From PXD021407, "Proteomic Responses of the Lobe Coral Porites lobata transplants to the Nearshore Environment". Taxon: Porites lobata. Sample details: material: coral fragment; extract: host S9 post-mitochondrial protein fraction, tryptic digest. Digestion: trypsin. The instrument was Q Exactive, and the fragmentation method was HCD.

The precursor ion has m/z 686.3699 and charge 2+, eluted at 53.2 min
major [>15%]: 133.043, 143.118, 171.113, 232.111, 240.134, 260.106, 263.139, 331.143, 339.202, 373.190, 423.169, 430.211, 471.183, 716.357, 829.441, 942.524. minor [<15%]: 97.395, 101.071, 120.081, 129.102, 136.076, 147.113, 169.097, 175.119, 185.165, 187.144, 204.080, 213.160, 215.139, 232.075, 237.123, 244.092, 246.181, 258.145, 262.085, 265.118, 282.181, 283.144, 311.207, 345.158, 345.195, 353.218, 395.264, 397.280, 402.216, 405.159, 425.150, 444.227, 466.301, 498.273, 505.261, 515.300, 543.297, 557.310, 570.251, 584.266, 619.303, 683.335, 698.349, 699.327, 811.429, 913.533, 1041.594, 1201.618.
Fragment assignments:
mz,ion
147.113,y1 +K
246.181,y2 +V
505.261,y5 +GSD
619.303,y6 +N
716.357,y7 +P
829.441,y8 +L
942.524,y9 +L
1041.594,y10 +V
1201.618,y11 +C[Carbamidomethyl]
171.113,b2 +AV
331.143,b3 +C[Carbamidomethyl]
430.211,b4 +V
543.297,b5 +L
129.102,y1-H2O
698.349,y7-H2O
699.327,y7-NH3
811.429,y8-H2O
143.118,a2
402.216,a4
515.300,a5
185.165,internal VL-CO
213.160,internal VL
232.111,internal VC[Carbamidomethyl]-CO
260.106,internal VC[Carbamidomethyl]
373.190,internal C[Carbamidomethyl]VL
471.183,internal PNGSD
570.251,internal PNGSDV
133.043,imm. C(cam)
Interpretation: AVC[Carbamidomethyl]VLLPNGSDVK, probability 0.99
Modified residues: carbamidomethylation on C3
Monoisotopic mass: 1370.7228 Da
Mass error: +1.8 ppm
Taxon: Porites lobata
Measured neutral mass: 1370.725 Da